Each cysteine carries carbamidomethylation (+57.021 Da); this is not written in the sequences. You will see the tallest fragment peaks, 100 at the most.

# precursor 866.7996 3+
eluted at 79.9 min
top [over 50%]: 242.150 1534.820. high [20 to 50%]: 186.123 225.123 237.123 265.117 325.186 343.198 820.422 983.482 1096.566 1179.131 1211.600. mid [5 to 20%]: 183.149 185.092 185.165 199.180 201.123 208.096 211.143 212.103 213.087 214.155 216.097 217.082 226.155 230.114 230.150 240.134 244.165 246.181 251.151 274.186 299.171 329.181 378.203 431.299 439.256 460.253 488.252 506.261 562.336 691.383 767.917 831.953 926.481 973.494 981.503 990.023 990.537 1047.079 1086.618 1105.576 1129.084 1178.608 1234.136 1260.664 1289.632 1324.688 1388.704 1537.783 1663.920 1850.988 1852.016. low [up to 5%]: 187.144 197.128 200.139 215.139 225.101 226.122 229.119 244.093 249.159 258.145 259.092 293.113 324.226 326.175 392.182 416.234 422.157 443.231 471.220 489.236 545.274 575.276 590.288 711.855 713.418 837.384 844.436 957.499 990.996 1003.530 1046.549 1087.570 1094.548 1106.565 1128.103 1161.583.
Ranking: {"IQTYLQSTKPIIDLYEEMGKVK selected as M+1": 0.90}
PTMs: none
Monoisotopic mass: 2596.3822 Da
Explained intensity: 71%
Bonds covered: 16 of 21
From protein: UMP-CMP kinase (CMPK1, P30085)
Protein positions: 152-173
Taxon: Homo sapiens
Precursor neutral mass: 2597.377 Da (M+1 peak)
Order not shown by the fragments: I1-Q2, S7-T8, P10-I11, G19-K20, V21-K22
Annotation:
mz,ion
246.181,y2
431.299,y4
562.336,y5
691.383,y6
820.422,y7
983.482,y8
1096.566,y9
1211.600,y10
1324.688,y11
1534.820,y13
767.917,y13^2
831.953,y14^2
1850.988,y16
990.023,y17^2
1128.103,y19^2
1178.608,y20^2
242.150,b2
343.198,b3
506.261,b4
981.503,y17-17^2
1234.136,y21-17^2
225.123,b2-17
325.186,b3-18
326.175,b3-17
488.252,b4-18
489.236,b4-17
1046.549,b9-17
214.155,a2
183.149,int(PI-28)
186.123,int(GK)
201.123,int(ID-28)
211.143,int(PI)
212.103,int(QT-18)
216.097,int(QS)
226.155,int(KP)
229.119,int(ID)
230.114,int(QT)
230.150,int(TK)
237.123,int(TY-28)
259.092,int(EE)
265.117,int(TY)
293.113,int(YE)
324.226,int(PII)
329.181,int(LQS)
378.203,int(TYL)
392.182,int(DLY)
416.234,int(MGKV)
422.157,int(YEE)
439.256,int(PIID)

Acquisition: The sample originates from Homo sapiens. Sample conditions: clinical group: rheumatoid arthritis; material: CD14+ monocytes; method: LC-MS/MS Q Exactive. The protein sample was treated with trypsin for digestion. Fragmented using HCD.